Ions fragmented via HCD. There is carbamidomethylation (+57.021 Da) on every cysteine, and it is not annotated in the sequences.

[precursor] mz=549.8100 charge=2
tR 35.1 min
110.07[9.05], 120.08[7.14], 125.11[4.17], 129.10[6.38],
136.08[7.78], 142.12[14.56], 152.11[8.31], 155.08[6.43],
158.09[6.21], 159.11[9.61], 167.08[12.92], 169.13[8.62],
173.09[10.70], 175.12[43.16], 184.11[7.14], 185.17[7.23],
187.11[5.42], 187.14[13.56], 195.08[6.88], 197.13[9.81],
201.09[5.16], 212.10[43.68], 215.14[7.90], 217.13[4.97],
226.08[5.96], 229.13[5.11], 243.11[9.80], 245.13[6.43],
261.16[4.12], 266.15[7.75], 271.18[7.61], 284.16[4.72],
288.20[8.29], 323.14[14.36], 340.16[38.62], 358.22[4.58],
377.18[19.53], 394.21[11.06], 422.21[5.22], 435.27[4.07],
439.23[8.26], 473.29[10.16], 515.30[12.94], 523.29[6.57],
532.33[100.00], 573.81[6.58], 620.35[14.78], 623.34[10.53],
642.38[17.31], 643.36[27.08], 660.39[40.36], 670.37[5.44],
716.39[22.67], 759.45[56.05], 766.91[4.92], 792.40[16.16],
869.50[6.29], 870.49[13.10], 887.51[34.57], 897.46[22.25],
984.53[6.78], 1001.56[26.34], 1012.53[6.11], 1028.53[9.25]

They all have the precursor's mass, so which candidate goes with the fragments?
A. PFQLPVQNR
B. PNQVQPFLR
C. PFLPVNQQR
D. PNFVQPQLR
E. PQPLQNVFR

Option B. Looking at matched b and y ions, we get 3 for A, 11 for B, 4 for C, 5 for D and 2 for E.

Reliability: high
Peak labels: imm(F) at 120.08 | y1-NH3+ at 158.09 | y1+ at 175.12 | a2+ at 184.11 | b2-NH3+ at 195.08 | b2+ at 212.10 | internal PF-CO at 217.13 | internal NQ at 243.11 | internal PF at 245.13 | internal FL at 261.16 | y2-NH3+ at 271.18 | y2+ at 288.20 | b3-NH3+ at 323.14 | b3+ at 340.16 | internal PFL at 358.22 | b4-NH3+ at 422.21 | y3+ at 435.27 | b4+ at 439.23 | y4-NH3+ at 515.30 | y4+ at 532.33 | y5-NH3+ at 643.36 | y5+ at 660.39 | y6+ at 759.45 | y7-NH3+ at 870.49 | y7+ at 887.51 | y8-NH3+ at 984.53 | y8+ at 1001.56